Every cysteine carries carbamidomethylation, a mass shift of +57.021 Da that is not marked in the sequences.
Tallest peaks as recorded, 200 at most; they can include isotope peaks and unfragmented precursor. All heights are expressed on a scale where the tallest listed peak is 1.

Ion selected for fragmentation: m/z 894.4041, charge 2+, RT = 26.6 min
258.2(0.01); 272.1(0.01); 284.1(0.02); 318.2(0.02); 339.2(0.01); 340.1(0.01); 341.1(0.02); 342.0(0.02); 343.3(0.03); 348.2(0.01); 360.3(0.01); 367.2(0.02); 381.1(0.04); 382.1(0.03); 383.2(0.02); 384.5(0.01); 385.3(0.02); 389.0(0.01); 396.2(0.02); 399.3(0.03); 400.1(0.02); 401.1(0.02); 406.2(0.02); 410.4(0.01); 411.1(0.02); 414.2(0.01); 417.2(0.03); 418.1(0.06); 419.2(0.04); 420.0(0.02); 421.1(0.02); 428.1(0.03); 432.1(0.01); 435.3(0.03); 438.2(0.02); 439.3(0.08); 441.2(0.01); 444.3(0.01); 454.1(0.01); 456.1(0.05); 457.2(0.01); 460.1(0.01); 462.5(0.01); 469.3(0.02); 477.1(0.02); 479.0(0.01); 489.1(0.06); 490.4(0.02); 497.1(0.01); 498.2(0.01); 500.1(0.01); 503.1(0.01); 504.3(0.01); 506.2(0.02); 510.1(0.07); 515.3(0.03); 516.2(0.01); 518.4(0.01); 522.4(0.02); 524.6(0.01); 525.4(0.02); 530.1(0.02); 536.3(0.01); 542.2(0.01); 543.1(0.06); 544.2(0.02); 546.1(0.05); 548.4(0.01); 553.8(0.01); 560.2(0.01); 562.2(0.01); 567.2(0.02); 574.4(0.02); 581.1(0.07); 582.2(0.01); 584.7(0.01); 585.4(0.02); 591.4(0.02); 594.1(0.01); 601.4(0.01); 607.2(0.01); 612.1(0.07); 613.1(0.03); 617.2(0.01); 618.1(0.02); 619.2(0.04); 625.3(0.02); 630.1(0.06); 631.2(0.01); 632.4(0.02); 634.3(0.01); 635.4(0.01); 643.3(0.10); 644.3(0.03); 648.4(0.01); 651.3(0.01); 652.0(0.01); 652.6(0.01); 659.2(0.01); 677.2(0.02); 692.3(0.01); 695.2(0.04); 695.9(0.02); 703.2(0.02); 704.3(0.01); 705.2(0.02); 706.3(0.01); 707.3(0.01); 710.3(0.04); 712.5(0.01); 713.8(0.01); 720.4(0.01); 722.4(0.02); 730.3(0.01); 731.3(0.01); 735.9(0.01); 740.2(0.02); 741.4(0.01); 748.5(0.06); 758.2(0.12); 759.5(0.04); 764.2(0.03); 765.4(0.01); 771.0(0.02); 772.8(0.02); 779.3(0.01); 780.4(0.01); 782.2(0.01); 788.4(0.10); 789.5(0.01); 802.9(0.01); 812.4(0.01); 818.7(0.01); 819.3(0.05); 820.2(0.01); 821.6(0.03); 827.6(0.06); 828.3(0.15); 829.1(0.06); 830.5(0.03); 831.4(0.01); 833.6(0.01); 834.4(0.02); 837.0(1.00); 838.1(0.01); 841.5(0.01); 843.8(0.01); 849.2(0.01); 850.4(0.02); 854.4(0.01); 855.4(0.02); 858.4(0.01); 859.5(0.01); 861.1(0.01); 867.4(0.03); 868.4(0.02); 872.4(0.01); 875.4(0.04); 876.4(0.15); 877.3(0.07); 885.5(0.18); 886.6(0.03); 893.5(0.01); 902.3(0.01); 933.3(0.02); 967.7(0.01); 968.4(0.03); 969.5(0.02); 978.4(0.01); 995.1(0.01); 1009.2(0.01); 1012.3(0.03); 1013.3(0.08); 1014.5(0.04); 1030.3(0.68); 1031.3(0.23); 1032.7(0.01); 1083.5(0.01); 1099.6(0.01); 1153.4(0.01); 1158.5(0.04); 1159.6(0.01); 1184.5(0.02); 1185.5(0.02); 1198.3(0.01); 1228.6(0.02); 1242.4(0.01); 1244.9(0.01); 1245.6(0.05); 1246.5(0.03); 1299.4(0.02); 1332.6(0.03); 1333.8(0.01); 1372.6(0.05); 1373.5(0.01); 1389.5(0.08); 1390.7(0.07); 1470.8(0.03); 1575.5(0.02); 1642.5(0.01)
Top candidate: DPWGSSKPGGNSEGNGNK (firm, 99%)
Elemental formula: C73H110N24O29
Calculated monoisotopic mass: 1786.7871 Da
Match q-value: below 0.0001
Taxon: Escherichia coli
Observed mass: 1786.794 Da
Residues whose order the peaks leave open: G14-K18
Annotated peaks: b3-18 381.1, a4 428.1, b4 456.1, b4+i 457.2, y5 489.1, b5 543.1, b5+i 544.2, b6-18 612.1, b6-18+i 613.1, y6 618.1, b6 630.1, b6+i 631.2, y15(2+) 695.2, y7 705.2, y7+i 706.3, b7-18 740.2, b7 758.2, y16(2+) 788.4, y8 819.3, y8+i 820.2, y17-18(2+) or y17-17(2+) 828.3, y17(2+) 837.0, y9 876.4, y9+i 877.3, prec-18(2+) 885.5, y10 933.3, y11-18 1012.3, y11-17 1013.3, y11 1030.3, y11+i 1031.3, y12 1158.5, y12+i 1159.6, y13 1245.6, y13+i 1246.5, b13 1299.4, y14 1332.6, y14+i 1333.8, y15-17 1372.6, y15-17+i 1373.5, y15 1389.5, y15+i 1390.7

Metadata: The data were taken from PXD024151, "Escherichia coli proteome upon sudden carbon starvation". Sample: Escherichia coli. Conditions of this sample: material: cells. Enzymatic digestion was performed using trypsin. These are CID spectra acquired on LTQ Orbitrap Elite. The fragment scans are low resolution (about ±0.5 m/z).